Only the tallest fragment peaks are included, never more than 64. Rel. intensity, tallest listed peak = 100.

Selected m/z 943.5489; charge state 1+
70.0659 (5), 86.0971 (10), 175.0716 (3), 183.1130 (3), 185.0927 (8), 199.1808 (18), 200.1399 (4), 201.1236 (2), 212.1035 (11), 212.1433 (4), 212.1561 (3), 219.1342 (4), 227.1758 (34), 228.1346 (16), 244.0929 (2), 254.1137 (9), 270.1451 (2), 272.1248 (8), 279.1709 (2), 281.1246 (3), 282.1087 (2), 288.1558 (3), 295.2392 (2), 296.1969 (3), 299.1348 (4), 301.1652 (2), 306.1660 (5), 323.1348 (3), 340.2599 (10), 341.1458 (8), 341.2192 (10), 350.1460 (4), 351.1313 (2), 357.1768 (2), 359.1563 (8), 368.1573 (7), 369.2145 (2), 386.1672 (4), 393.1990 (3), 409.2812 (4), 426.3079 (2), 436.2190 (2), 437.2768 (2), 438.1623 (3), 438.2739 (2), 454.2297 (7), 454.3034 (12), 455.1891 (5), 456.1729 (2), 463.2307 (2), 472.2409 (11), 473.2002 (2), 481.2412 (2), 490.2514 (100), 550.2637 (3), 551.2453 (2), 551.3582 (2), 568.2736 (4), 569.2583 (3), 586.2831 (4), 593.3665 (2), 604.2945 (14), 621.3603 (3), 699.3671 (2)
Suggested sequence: IIINPSSSL, probability 0.99
Modified residues: none; Error: +3.2 ppm; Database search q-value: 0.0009; Protein match: E3 ubiquitin-protein ligase RNF216 (RNF216, Q9NWF9); Residues the ladder does not order: S8-L9
Peak labels:
70.0659 5 Imm-P
86.0971 10 Imm-L/I
175.0716 3 internal SS
183.1130 3 n/a
185.0927 8 internal PS
199.1808 18 a2
200.1399 4 internal IN-CO
201.1236 2 y2-H2O
212.1035 11 internal NP
212.1433 4 n/a
212.1561 3 n/a
219.1342 4 y2
227.1758 34 b2
228.1346 16 internal IN
244.0929 2 n/a
254.1137 9 internal PSS-H2O
270.1451 2 n/a
272.1248 8 internal PSS
279.1709 2 n/a
281.1246 3 internal NPS-H2O
282.1087 2 n/a
288.1558 3 y3-H2O
295.2392 2 n/a
296.1969 3 n/a
299.1348 4 internal NPS
301.1652 2 n/a
306.1660 5 y3
323.1348 3 n/a
340.2599 10 b3
341.1458 8 n/a
341.2192 10 internal IIN
350.1460 4 n/a
351.1313 2 n/a
357.1768 2 n/a
359.1563 8 internal PSSS
368.1573 7 n/a
369.2145 2 n/a
386.1672 4 internal NPSS
393.1990 3 y4
409.2812 4 n/a
426.3079 2 a4
436.2190 2 n/a
437.2768 2 b4-NH3
438.1623 3 n/a
438.2739 2 internal IINP
454.2297 7 n/a
454.3034 12 b4
455.1891 5 n/a
456.1729 2 n/a
463.2307 2 n/a
472.2409 11 y5-H2O
473.2002 2 n/a
481.2412 2 n/a
490.2514 100 y5
550.2637 3 n/a
551.2453 2 n/a
551.3582 2 b5
568.2736 4 n/a
569.2583 3 n/a
586.2831 4 y6-H2O
593.3665 2 n/a
604.2945 14 y6
621.3603 3 b6-NH3
699.3671 2 y7-H2O

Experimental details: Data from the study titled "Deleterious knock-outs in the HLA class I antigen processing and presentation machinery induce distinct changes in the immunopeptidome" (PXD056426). Taxonomy: Homo sapiens. Conditions of this sample: strain: HAP1; material: cultured cells; extract: HLA class I immunopeptides (W6/32 immunoprecipitation). Note that the peptides were measured with no protease digestion. For these measurements the instrument was Q Exactive HF and fragmentation was done by HCD.